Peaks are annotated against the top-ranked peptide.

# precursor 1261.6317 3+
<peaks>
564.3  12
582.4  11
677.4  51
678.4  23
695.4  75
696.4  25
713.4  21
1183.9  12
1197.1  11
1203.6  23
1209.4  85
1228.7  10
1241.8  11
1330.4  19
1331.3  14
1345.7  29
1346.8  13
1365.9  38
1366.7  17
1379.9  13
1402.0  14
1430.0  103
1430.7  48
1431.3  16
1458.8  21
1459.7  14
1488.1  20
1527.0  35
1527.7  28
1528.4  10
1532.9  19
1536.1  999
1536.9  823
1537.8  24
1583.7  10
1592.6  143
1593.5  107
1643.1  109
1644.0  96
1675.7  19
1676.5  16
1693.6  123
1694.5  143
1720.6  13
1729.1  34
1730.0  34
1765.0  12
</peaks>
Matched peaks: 1536.1 -> y30++, 1592.6 -> y31++, 1693.6 -> y33++, 1643.1 -> y32++, 1430.0 -> y28++, 1209.4 -> y36+++, 695.4 -> b8-H2O, 1365.9 -> y26++, 1527.0 -> y30-H2O++, 1729.1 -> y34++, 1345.7 -> y12, 696.4 -> b8-H2O isotope, 1458.8 -> y13, 713.4 -> b8, 1459.7 -> y13 isotope, 1346.8 -> y12 isotope
Peptide call: TGPAATTLPDGAAAESLVESSEVAVIGFFK[Label:13C(6)15N(2)]DVESDSAK[Label:13C(6)15N(2)] [0.90]
PTMs: a heavy SILAC label on K30 and a heavy SILAC label on K38
Chemical formula: C152[13C]12H260N36[15N]4O61
Calculated mass: 3781.8757 Da
Bonds covered: 10 of 37
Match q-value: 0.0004
From protein: Protein disulfide-isomerase (P4HB, P07237)
Residues: 133-170

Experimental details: The sample under study is from Homo sapiens. The sample: strain: 293T; material: cell lysate; extract: streptavidin affinity purification. The protein sample was treated with trypsin for digestion. The instrument used was LTQ Orbitrap Velos. Fragment masses are of low resolution, good to about 0.5 m/z.